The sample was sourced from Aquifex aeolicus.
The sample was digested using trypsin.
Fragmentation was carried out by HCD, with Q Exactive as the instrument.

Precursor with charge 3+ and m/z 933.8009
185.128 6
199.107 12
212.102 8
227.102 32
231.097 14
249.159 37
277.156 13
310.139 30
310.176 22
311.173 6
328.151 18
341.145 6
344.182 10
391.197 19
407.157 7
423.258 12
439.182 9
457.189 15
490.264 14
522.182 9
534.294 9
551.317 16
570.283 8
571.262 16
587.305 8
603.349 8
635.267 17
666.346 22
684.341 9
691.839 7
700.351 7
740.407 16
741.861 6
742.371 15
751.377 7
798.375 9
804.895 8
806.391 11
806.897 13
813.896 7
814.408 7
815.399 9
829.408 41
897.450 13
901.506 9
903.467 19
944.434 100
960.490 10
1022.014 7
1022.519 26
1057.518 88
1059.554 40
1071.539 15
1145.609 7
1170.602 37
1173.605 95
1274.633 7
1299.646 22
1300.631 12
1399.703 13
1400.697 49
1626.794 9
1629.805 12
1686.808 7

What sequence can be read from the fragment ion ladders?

The precursor ion at m/z 933.8009 carries charge 3+, so its neutral mass is 2798.381 Da.

y series, C-terminal residue first, counted from water plus a proton (19.018):
y2 310.176: +291.158 = a gap consistent with K + Y
y3 423.258: +113.082 = L/I
y4 551.317: +128.059 = Q
y5 666.346: +115.029 = D
y6 829.408: +163.062 = Y
y7 944.434: +115.026 = D
y8 1057.518: +113.084 = L/I
y9 1170.602: +113.084 = L/I
y10 1299.646: +129.044 = E
y11 1400.697: +101.051 = T
y13 1626.794: +226.097 = a gap consistent with E + P
Interval from the last y ion to the full peptide (MH+): 1172.59 = a gap, left open

b ladder as read from the N-terminus, with a proton (1.007) as the base:
b2 277.156: +276.149 = a gap consistent with L/I + Y
b3 391.197: +114.041 = N
b4 490.264: +99.067 = V
b5 603.349: +113.085 = L/I
b6 740.407: +137.058 = H
b7 903.467: +163.060 = Y
b8 960.490: +57.023 = G
b9 1059.554: +99.064 = V
b10 1173.605: +114.051 = N
b12 1399.703: +226.098 = a gap consistent with E + P
b14 1629.805: +230.102 = a gap consistent with E + T, or M + V

Putting the steps together: <gap 276.149>NVLHYGVN<gap 226.098>TELLDYDQL<gap 291.158>. This is not a full sequence. L stands for leucine or isoleucine, which have the same mass.

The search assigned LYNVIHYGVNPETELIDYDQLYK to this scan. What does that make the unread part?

Gap 276.149 -> LY (276.147)
Gap 226.098 -> PE (226.095)
Gap 291.158 -> YK (291.158)
Calculated mass 2798.380 Da; observed 2798.381 Da.

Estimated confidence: 0.99
Ion assignments:
- 310.176: y2
- 423.258: y3
- 551.317: y4
- 666.346: y5
- 829.408: y6
- 944.434: y7
- 1057.518: y8
- 1170.602: y9
- 1299.646: y10
- 1400.697: y11
- 1626.794: y13
- 813.896: y13++
- 277.156: b2
- 391.197: b3
- 490.264: b4
- 603.349: b5
- 740.407: b6
- 903.467: b7
- 960.490: b8
- 1059.554: b9
- 1173.605: b10
- 587.305: b10++
- 1399.703: b12
- 700.351: b12++
- 1629.805: b14
- 815.399: b14++
- 534.294: y4-NH3
- 804.895: y13-H2O++
- 691.839: b12-NH3++
- 742.371: b13-NH3++
- 806.391: b14-H2O++
- 249.159: a2
- 1145.609: a10
- 199.107: int. PE-CO
- 212.102: int. NP
- 227.102: int. PE
- 231.097: int. ET
- 310.139: int. PET-H2O
- 311.173: int. VNP
- 328.151: int. PET
- 341.145: int. NPE
- 344.182: int. TEL
- 407.157: int. YDQ
- 457.189: int. PETE
- 522.182: int. DYDQ
- 806.897: b14-H2O++ 13C